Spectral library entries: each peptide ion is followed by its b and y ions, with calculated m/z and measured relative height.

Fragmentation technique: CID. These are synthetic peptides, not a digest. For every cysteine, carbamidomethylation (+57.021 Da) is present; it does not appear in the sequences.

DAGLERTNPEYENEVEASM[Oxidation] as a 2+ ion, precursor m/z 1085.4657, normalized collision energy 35
324.122	6	y3
453.165	17	y4
486.219	1	b5
552.233	14	y5
642.321	9	b6
681.276	4	y6
743.368	13	b7
745.331	1	b13²⁺
795.319	17	y7
809.853	8	b14²⁺
842.860	2	y14²⁺
857.411	100	b8
859.387	14	b15²⁺
907.381	7	y15²⁺
924.362	39	y8
954.464	8	b9
959.427	41	b17²⁺
963.923	4	y16²⁺
992.434	12	y17²⁺
1002.943	67	b18²⁺
1027.952	11	y18²⁺
1216.467	3	y10
1246.570	60	b11
1313.520	70	y11
1375.612	49	b12
1427.563	8	y12
1489.655	17	b13
1528.611	4	y13
1618.698	34	b14
1684.712	4	y14
1717.766	63	b15
1813.755	1	y15
1846.809	43	b16
1917.846	33	b17

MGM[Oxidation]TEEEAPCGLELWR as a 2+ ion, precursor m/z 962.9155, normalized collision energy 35
361.198	4	y2
474.282	7	y3
551.279	2	y9²⁺
566.195	2	b5
603.325	11	y4
695.237	4	b6
716.409	3	y5
744.843	5	y12²⁺
773.430	7	y6
795.367	1	y13²⁺
824.280	9	b7
868.885	2	y14²⁺
895.317	30	b8
897.395	5	y15²⁺
933.461	4	y7
992.370	2	b9
1030.514	100	y8
1101.551	31	y9
1152.401	5	b10
1230.594	13	y10
1322.506	8	b12
1359.636	15	y11
1451.549	5	b13
1488.679	4	y12
1564.633	5	b14
1589.726	3	y13
1750.712	7	b15

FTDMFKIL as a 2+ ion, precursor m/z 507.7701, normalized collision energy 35
245.186	17	y2
249.123	37	b2
260.678	3	y4²⁺
326.199	3	y5²⁺
364.150	21	b3
373.281	17	y3
385.681	5	b6²⁺
434.236	6	y7²⁺
442.223	14	b7²⁺
495.191	10	b4
520.349	24	y4
642.259	22	b5
651.390	17	y5
766.417	100	y6
770.354	23	b6
867.464	10	y7
883.438	68	b7

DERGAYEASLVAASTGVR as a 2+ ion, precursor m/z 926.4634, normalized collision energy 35
661.363	3	y7
760.431	2	y8
804.429	15	y16²⁺
821.342	4	b7
868.950	100	y17²⁺
873.515	2	y9
960.547	2	y10
1031.584	6	y11
1160.627	2	y12
1191.564	1	b11
1323.690	1	y13
1451.749	3	y15

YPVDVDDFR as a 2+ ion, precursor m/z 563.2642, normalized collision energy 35
175.119	4	y1
261.123	10	b2
322.187	100	y2
360.192	7	b3
383.672	3	y6²⁺
433.206	4	y7²⁺
437.214	7	y3
475.219	11	b4
481.733	55	y8²⁺
552.241	11	y4
574.287	3	b5
651.310	17	y5
689.314	6	b6
766.337	42	y6
804.341	91	b7
865.405	35	y7
951.409	2	b8
962.458	7	y8

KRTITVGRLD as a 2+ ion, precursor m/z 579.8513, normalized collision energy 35
247.129	3	y2
285.203	7	b2
378.740	1	b7²⁺
386.251	4	b3
387.229	1	y7²⁺
403.230	1	y3
437.753	1	y8²⁺
456.791	100	b8²⁺
460.251	7	y4
499.335	43	b4
513.333	29	b9²⁺
515.804	22	y9²⁺
559.320	8	y5
600.383	5	b5
660.367	11	y6
699.451	9	b6
756.473	8	b7
773.452	18	y7
874.499	40	y8
1030.600	2	y9

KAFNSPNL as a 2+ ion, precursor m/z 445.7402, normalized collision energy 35
132.102	10	y1
200.139	9	b2
246.145	27	y2
323.171	1	b6²⁺
343.198	90	y3
347.208	18	b3
380.193	28	b7²⁺
430.230	69	y4
461.251	42	b4
544.273	18	y5
548.283	57	b5
645.336	12	b6
691.341	13	y6
759.378	100	b7
762.378	3	y7

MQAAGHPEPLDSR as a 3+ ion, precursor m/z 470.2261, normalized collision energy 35
175.119	1	y1
260.106	12	b2
262.151	21	y2
294.161	1	y5²⁺
331.143	3	b3
402.181	2	b4
407.209	8	y7²⁺
411.682	5	b8²⁺
459.202	12	b5
504.249	3	y9²⁺
539.767	7	y10²⁺
574.264	24	b11²⁺
575.286	100	y11²⁺
587.315	6	y5
596.261	7	b6
639.315	16	y12²⁺
813.410	3	y7

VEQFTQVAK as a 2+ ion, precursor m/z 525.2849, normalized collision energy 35
218.150	8	y2
229.118	39	b2
317.218	9	y3
357.177	22	b3
411.229	46	y7²⁺
445.277	12	y4
475.751	16	y8²⁺
504.245	13	b4
546.325	29	y5
605.293	5	b5
693.393	53	y6
733.352	4	b6
821.452	100	y7
832.420	10	b7
903.457	13	b8
950.494	4	y8

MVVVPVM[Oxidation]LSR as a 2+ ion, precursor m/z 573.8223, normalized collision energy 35
231.116	16	b2
262.151	1	y2
330.185	30	b3
359.699	11	y6²⁺
409.234	5	y7²⁺
429.253	29	b4
458.768	8	y8²⁺
508.302	2	y9²⁺
522.270	2	y4
526.306	1	b5
621.339	1	y5
718.392	100	y6
817.460	31	y7
885.494	2	b8
916.528	33	y8
972.526	1	b9
1015.597	1	y9

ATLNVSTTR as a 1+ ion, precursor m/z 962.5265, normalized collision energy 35
276.167	15	y2
286.176	3	b3
377.214	22	y3
400.219	59	b4
464.246	73	y4
499.287	100	b5
563.315	77	y5
586.320	34	b6
677.358	37	y6
687.367	26	b7
788.415	18	b8
790.442	55	y7
891.489	22	y8